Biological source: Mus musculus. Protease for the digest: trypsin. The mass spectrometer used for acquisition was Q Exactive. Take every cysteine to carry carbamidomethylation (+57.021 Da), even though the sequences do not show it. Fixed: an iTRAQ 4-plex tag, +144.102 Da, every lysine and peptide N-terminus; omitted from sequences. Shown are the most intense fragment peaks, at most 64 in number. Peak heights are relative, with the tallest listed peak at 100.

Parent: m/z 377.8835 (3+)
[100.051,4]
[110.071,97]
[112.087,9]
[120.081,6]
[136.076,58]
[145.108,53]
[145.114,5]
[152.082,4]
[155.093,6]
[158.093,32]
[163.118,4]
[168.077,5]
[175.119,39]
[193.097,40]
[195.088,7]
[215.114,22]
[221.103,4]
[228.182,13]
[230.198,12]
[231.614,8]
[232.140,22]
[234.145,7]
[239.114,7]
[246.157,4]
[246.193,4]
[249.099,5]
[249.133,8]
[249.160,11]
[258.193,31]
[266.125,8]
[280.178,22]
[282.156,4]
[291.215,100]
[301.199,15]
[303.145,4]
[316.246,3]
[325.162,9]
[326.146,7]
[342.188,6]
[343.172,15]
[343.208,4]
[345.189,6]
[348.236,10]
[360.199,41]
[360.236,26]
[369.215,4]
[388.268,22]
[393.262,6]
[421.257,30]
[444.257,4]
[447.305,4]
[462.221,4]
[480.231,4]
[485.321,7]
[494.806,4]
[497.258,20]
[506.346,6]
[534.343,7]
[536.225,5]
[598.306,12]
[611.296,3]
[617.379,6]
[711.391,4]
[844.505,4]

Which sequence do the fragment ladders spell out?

A precursor at m/z 377.8835 with charge 3+ means a neutral mass of 1130.629 Da.

The y ions, taken from the C-terminus, build up from water plus a proton (19.018):
y1 175.119: +156.101 = R
y2 232.140: +57.021 = G
y3 360.199: +128.059 = Q
y4 497.258: +137.059 = H
y5 598.306: +101.048 = T
y6 711.391: +113.085 = L/I
Spacing between the final y ion and MH+: 420.24 = a gap (could be L/I + Y, after taking off the terminal +144.10, in either order)

b ladder as read from the N-terminus, with a proton (1.007) as the base:
b1 258.193: +257.186 = L/I with the terminal +144.10
b2 421.257: +163.064 = Y
b3 534.343: +113.086 = L/I

Calculated mass 1130.632 Da; matched peptide LYITHQGR. The mass differences alone cannot distinguish L from I.

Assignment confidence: 99%
Peak identities:
y1: 175.119
y2: 232.140
y3: 360.199
y4: 497.258
y4^2+: 249.133
y5: 598.306
y6: 711.391
b1: 258.193
b2: 421.257
b3: 534.343
y1-NH3: 158.093
y2-NH3: 215.114
y3-H2O: 342.188
y3-NH3: 343.172
y4-NH3: 480.231
b4-H2O: 617.379
a1: 230.198
a2: 393.262
a3: 506.346
int. TH-H2O: 221.103
int. TH: 239.114
int. HQ: 266.125
imm(H): 110.071
imm(R-NH3): 112.087
imm(Y): 136.076
tag ion: 145.108